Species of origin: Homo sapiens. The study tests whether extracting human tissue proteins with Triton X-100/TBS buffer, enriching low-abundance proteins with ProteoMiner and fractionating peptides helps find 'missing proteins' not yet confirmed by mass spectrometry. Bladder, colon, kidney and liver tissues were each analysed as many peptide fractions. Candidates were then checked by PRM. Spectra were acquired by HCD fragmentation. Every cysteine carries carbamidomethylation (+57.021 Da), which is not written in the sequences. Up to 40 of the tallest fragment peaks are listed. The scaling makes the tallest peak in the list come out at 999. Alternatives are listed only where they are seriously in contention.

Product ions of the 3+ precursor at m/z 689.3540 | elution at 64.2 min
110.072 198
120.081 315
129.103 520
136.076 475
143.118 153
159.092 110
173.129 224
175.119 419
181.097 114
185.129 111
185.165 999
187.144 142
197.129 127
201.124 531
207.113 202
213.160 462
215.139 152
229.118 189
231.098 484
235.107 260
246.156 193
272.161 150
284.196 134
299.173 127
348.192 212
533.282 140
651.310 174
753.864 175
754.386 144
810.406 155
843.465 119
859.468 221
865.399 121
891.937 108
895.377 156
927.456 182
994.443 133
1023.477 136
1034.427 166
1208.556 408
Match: VIAYLANIGQKEDFEEAR
ID confidence: 99%
PTMs: none | Molecular formula: C92H144N24O30 | Calculated monoisotopic mass: 2065.0480 Da | Precursor error: -3.8 ppm | Matched intensity: 57% | Bond coverage: 10 of 17 | Residues whose order the peaks leave open: V1-I2, A6-I8, G9-Q10, E12-D13, F14-E16
Peak labels: 120.08 imm(F), 136.08 imm(Y), 175.12 y1, 185.13 internal IA, 185.17 a2, 207.11 internal AY-CO, 213.16 b2, 235.11 internal AY, 246.16 y2, 284.20 b3, 299.17 internal LAN, 348.19 internal IAY, 651.31 y5, 753.86 y13²⁺, 810.41 y14²⁺, 891.94 y15²⁺, 895.38 y7, 927.46 y16²⁺, 1023.48 y8, 1208.56 y10